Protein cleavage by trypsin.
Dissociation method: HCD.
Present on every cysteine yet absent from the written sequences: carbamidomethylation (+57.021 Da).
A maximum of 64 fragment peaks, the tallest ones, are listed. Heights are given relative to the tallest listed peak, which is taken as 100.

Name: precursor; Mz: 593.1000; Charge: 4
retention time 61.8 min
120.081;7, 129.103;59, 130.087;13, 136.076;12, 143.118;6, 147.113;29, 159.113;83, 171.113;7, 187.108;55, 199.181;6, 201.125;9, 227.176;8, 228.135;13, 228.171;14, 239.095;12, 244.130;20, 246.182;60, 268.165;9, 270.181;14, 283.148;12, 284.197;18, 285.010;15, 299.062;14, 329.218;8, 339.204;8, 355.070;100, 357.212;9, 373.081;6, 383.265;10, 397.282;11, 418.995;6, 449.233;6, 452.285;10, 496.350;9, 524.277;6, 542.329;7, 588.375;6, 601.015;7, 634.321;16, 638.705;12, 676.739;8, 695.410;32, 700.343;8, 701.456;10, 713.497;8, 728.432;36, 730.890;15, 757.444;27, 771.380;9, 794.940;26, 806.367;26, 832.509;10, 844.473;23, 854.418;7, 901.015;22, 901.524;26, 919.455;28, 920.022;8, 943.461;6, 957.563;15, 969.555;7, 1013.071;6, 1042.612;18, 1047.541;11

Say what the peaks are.
- y1 +K, 147.113
- y2 +V, 246.182
- y5 +SWD, 634.321
- y7 +GD, 806.367
- y8 +L, 919.455
- y9 +K, 1047.541
- y9²⁺, 524.277
- y13²⁺, 730.890
- y14²⁺ +K, 794.940
- y15²⁺ +V, 844.473
- y16²⁺ +L, 901.015
- y16³⁺, 601.015
- y17²⁺ +L, 957.563
- y17³⁺, 638.705
- y19²⁺ +GL, 1042.612
- y19³⁺, 695.410
- y20³⁺ +V, 728.432
- y21³⁺ +S, 757.444
- b2 +VS, 187.108
- y1-H2O, 129.103
- y1-NH3, 130.087
- y2-H2O, 228.171
- b3-H2O, 268.165
- a2, 159.113
- GL-CO internal, 143.118
- GL internal, 171.113
- LL-CO internal, 199.181
- LL internal, 227.176
- VQ internal, 228.135
- SVG internal, 244.130
- VGL internal, 270.181
- GLL internal, 284.197
- SVGL internal, 357.212
- VGLL internal, 383.265
- GLLL internal, 397.282
- y16²⁺ isotope, 901.524

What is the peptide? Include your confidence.
VSVGLLLVKSVQVKLGDSWDVK
Assignment confidence: 0.99

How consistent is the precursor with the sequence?
Against the calculated m/z of 593.1005, the error is -0.9 ppm.

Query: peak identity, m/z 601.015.
At m/z 601.015 the ion is y16³⁺, which denotes the last 16 residues (LVKSVQVKLGDSWDVK), charge 3+.